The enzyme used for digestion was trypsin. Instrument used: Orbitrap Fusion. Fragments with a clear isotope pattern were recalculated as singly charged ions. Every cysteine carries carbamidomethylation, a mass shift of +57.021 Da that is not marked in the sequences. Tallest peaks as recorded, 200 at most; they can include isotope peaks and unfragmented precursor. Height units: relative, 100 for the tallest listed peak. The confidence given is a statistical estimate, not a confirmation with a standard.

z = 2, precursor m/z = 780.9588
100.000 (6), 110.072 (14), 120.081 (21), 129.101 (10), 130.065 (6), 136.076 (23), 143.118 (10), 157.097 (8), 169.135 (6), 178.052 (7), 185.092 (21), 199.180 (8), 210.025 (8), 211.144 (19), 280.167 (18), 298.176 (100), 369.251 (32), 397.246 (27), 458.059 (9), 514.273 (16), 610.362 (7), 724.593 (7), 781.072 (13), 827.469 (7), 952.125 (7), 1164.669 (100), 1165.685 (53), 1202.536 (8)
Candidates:
#1 SPLVPIVLLDQPGGR [0.90]
Chemical formula: C71H121N19O20; Error: -0.3 ppm; Matched intensity: 60%; Precursor neutral mass: 1559.903 Da
Fragment annotation: a2 at 157.097, b2 at 185.092, internal PL at 211.144, b3-18 at 280.167, b3 at 298.176, a4 at 369.251, b4 at 397.246, y5 at 514.273, y11 at 1164.669